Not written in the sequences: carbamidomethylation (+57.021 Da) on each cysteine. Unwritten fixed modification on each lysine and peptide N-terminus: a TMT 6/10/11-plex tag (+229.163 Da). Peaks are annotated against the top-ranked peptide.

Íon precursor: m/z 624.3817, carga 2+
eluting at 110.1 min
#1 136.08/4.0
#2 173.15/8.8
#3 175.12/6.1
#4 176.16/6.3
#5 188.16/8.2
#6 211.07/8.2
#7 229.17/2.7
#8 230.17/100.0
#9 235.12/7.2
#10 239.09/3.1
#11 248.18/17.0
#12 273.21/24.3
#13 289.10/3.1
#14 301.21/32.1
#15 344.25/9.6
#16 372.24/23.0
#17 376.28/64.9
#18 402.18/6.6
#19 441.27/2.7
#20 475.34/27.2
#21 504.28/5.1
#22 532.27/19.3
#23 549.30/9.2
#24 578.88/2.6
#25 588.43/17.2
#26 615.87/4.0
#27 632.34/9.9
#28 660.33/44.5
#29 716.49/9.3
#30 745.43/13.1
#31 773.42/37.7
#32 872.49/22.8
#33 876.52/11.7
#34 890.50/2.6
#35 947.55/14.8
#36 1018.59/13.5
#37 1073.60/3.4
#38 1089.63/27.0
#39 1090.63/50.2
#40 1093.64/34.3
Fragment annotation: intact tag 230.17 | a1 273.21 | internal-CQ 289.10 | b1 301.21 | a2 344.25 | b2 372.24 | y1 376.28 | internal-CQL 402.18 | y2 475.34 | a3 504.28 | b3 532.27 | y3 588.43 | precursor-NH3^2 615.87 | a4 632.34 | b4 660.33 | y4 716.49 | a5 745.43 | b5 773.42 | b6 872.49 | y5 876.52 | y6 947.55
Ranking:
1. AACQLVK, probability 99%
Mods: only the fixed ones
Chemical formula: C49[13C]8H100N12[15N]2O14S
Monoisotopic mass: 1246.7473 Da
Precursor error: +1.2 ppm
Share of listed intensity explained: 70%
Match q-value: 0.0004
Protein: WD repeat-containing protein 37 (WDR37, Q9Y2I8)
Residues the ladder does not order: none

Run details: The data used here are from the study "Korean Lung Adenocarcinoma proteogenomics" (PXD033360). Species of origin: Homo sapiens. Conditions of this sample: material: lung tissue; clinical group: never-smoker lung adenocarcinoma without EGFR or ALK alteration; extract: tryptic peptides, high-pH reversed-phase fraction, global proteome; fraction: 9. Digested with trypsin. Tandem mass spectra were obtained on Q Exactive by means of HCD fragmentation.